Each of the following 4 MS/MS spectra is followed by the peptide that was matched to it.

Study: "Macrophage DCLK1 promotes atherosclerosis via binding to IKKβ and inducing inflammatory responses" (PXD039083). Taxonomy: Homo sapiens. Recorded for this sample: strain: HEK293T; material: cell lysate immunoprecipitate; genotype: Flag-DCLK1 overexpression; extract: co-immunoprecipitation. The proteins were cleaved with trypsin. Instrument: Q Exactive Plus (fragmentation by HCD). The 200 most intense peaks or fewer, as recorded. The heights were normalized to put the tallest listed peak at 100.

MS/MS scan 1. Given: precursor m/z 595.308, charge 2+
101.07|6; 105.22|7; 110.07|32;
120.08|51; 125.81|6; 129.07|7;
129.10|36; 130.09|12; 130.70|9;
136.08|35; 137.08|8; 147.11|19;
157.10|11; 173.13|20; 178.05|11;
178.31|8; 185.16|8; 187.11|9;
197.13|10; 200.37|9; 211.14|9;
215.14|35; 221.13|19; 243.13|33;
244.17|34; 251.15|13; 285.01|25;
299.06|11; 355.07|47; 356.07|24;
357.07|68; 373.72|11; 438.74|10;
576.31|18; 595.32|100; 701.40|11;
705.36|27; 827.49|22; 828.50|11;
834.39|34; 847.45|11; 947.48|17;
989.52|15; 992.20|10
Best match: ELIEEFGQPK
Confidence: 99%
Mods: none; Monoisotopic mass: 1188.6027 Da; Share of listed intensity explained: 35%; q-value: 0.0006; From protein: Erythroid differentiation-related factor 1 (EDRF1, Q3B7T1)
Explained peaks: 101.07 is imm(Q), 120.08 is imm(F), 129.10 is y1-H2O+, 130.09 is y1-NH3+, 147.11 is y1+, 215.14 is a2+, 243.13 is b2+, 244.17 is y2+, 576.31 is y5+, 705.36 is y6+, 834.39 is y7+, 947.48 is y8+

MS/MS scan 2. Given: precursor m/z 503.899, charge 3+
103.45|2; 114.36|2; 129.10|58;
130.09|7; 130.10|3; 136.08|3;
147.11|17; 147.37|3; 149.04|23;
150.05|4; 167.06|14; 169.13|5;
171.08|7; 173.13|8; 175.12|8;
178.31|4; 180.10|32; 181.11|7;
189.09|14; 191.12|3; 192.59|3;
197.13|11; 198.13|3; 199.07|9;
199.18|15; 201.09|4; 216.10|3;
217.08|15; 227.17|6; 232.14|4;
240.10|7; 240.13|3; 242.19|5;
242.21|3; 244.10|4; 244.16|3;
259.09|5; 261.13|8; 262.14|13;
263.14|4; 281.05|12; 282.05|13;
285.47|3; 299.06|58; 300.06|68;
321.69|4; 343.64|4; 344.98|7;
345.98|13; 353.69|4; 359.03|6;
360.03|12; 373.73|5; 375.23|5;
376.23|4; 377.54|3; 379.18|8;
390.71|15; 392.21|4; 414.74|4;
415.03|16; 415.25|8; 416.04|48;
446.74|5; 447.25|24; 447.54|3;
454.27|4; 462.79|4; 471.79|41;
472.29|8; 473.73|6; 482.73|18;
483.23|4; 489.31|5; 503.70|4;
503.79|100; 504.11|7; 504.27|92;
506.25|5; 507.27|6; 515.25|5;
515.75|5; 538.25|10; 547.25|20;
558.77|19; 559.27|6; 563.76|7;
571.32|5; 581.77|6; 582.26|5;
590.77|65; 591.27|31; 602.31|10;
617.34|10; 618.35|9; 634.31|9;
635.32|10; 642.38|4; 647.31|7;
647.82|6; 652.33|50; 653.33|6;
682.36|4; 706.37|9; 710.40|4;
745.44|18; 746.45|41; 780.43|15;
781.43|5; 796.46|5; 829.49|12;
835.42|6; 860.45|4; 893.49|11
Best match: ESLSEEEAQKM(ox)GR
Confidence: 99%
Mods: oxidation on M11; Monoisotopic mass: 1508.6777 Da; Share of listed intensity explained: 21%; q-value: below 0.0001; From protein: Serrate RNA effector molecule homolog (SRRT, Q9BXP5)
Explained peaks: 175.12 is y1+, 189.09 is a2+, 199.07 is b2-H2O+, 217.08 is b2+, 232.14 is y2+, 353.69 is y6++, 379.18 is y3+, 473.73 is y8-H2O++, 482.73 is y8++, 483.23 is y8++ 13C, 507.27 is y4+, 515.25 is y9-CH4SO++, 515.75 is y9-CH4SO++ 13C, 538.25 is y9-H2O++, 547.25 is y9++, 558.77 is y10-CH4SO++, 559.27 is y10-CH4SO++ 13C, 581.77 is y10-H2O++, 582.26 is y10-NH3++, 590.77 is y10++, 591.27 is y10++ 13C, 635.32 is y5+, 647.31 is y11++, 647.82 is y11++ 13C, 706.37 is y6+, 835.42 is y7+

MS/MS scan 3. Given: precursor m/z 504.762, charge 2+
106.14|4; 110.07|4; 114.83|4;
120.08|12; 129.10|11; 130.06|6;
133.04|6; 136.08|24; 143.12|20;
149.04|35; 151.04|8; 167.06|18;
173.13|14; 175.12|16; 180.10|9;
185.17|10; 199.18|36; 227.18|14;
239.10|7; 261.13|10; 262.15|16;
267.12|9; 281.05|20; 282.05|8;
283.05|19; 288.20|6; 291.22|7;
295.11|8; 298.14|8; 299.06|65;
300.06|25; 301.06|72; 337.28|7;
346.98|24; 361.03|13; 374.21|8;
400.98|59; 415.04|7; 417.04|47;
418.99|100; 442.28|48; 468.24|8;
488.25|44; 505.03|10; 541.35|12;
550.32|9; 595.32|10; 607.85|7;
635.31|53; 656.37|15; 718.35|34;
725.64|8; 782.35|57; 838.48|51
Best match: LLM(ox)FPESR
Confidence: 99%
Mods: oxidation on M3; Monoisotopic mass: 1007.5110 Da; Share of listed intensity explained: 25%; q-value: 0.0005; From protein: Exocyst complex component 8 (EXOC8, Q8IYI6)
Explained peaks: 120.08 is imm(F), 175.12 is y1+, 199.18 is a2+, 227.18 is b2+, 262.15 is y2+, 374.21 is b3+, 488.25 is y4+, 635.31 is y5+, 718.35 is y6-CH4SO+, 782.35 is y6+

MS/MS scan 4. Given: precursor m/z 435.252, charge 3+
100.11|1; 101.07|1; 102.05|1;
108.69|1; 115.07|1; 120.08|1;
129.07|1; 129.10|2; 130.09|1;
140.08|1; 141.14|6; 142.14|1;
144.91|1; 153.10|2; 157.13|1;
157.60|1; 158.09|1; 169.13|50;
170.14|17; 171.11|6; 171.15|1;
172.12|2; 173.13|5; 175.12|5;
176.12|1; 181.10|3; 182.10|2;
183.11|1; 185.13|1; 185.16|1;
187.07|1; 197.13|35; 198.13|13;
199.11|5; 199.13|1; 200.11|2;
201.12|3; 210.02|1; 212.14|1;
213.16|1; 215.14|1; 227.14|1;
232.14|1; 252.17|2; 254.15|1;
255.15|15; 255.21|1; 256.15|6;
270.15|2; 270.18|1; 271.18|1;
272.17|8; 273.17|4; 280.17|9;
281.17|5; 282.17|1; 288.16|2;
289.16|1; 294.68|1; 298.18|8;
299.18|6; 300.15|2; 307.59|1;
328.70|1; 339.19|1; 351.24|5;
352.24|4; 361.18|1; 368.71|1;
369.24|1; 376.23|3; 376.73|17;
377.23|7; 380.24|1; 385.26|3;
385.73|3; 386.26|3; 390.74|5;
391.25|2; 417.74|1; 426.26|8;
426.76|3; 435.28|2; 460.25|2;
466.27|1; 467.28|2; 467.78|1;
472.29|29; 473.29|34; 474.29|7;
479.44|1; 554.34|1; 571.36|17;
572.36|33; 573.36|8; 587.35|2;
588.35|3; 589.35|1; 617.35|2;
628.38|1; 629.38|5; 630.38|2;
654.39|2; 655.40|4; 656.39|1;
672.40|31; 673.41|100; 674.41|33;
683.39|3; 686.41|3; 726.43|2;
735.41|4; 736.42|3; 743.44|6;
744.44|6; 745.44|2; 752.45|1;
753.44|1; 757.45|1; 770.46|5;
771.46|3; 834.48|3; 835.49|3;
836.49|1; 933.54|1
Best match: AGEIVVFKVEGR
Confidence: 90%
Mods: none; Monoisotopic mass: 1302.7296 Da; Share of listed intensity explained: 9%; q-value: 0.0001; From protein: Signal peptidase complex catalytic subunit SEC11C (SEC11C, Q9BY50)
Explained peaks: 101.07 is a2+, 102.05 is imm(E), 120.08 is imm(F), 129.07 is b2+, 158.09 is y1-NH3+, 175.12 is y1+, 176.12 is y1+ 13C, 181.10 is y3++, 232.14 is y2+, 294.68 is y5++, 361.18 is y3+, 417.74 is y7++, 460.25 is y4+, 467.28 is y8++, 467.78 is y8++ 13C, 472.29 is b9++, 588.35 is y5+, 735.41 is y6+, 834.48 is y7+, 835.49 is y7+ 13C, 836.49 is y7+ 13C2